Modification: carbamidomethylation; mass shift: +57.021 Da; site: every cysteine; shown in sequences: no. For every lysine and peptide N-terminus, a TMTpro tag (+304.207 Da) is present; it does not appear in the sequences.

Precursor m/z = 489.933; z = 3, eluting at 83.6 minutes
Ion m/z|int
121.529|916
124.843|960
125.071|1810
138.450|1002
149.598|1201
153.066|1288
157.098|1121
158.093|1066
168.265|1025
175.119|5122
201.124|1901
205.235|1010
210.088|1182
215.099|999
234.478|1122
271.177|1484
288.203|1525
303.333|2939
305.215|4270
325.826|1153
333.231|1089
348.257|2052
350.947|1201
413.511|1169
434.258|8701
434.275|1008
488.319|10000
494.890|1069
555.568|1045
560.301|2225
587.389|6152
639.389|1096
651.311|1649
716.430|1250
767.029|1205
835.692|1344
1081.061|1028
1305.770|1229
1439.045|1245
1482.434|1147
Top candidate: EGCTEVSLLR
Certainty: high, 99%
Bond coverage: 7 of 9
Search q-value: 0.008
Protein match: Heterogeneous nuclear ribonucleoprotein U-like protein 2 (Hnrnpul2, A6HZV0)
Position in protein: 317-326
Protein's organism: Rattus norvegicus
Residues the ladder does not order: G2-C3, S7-L8
Peak identities:
y4: 488.319
b1: 434.258
y5: 587.389
y1: 175.119
intact tag: 305.215
internal SL: 201.124
b3: 651.311
y2: 288.203
y2-NH3: 271.177
y6: 716.430
y1-NH3: 158.093

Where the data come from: Sample species: Rattus norvegicus. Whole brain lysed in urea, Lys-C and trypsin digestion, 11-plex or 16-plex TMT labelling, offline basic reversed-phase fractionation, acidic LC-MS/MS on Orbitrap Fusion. Sample details: material: whole brain. The sample was digested using trypsin. Fragmentation: HCD; instrument: Orbitrap Fusion.